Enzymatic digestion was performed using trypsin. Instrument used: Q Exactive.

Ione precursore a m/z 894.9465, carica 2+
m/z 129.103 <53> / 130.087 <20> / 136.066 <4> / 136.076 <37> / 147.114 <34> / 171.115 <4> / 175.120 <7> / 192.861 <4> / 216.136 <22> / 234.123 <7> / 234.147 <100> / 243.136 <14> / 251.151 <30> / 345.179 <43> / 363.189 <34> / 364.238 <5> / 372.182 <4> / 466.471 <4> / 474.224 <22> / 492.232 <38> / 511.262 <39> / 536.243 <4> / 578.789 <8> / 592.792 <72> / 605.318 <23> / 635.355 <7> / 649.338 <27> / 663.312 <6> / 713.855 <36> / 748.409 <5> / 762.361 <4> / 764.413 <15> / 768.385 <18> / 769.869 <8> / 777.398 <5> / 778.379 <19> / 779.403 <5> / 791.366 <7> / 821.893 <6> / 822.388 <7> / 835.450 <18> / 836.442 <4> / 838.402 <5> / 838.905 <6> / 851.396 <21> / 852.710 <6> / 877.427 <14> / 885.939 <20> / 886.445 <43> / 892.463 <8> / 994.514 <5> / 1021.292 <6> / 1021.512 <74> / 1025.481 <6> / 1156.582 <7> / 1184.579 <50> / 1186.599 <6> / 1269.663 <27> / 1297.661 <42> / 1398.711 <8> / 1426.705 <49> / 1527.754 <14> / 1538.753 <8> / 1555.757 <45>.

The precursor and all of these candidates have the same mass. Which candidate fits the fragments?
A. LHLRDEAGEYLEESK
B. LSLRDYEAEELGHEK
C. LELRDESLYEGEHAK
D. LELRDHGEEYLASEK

Option A. How many b and y ions match? 27 for A, 5 for B, 4 for C and 9 for D.

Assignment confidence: very high, 99%
Peak assignments: 129.103: y1-H2O | 130.087: y1-NH3 | 136.076: imm. Y | 147.114: y1 | 216.136: y2-H2O | 234.147: y2 | 243.136: int. LE | 251.151: b2 | 345.179: y3-H2O | 363.189: y3 | 364.238: b3 | 372.182: int. LEE | 474.224: y4-H2O | 492.232: y4 | 511.262: b9^2+ | 592.792: b10^2+ | 605.318: y5 | 635.355: b5 | 649.338: b11^2+ | 713.855: b12^2+ | 764.413: b6 | 768.385: y6 | 769.869: y13^2+ | 778.379: b13^2+ | 821.893: b14^2+ | 822.388: b14^2+ M+1 | 835.450: b7 | 838.402: y14^2+ | 838.905: y14^2+ M+1 | 885.939: parent-H2O^2+ | 886.445: parent-NH3^2+ | 892.463: b8 | 1021.512: b9 | 1025.481: y9 | 1156.582: a10 | 1184.579: b10 | 1269.663: a11 | 1297.661: b11 | 1398.711: a12 | 1426.705: b12 | 1527.754: a13 | 1538.753: y13 | 1555.757: b13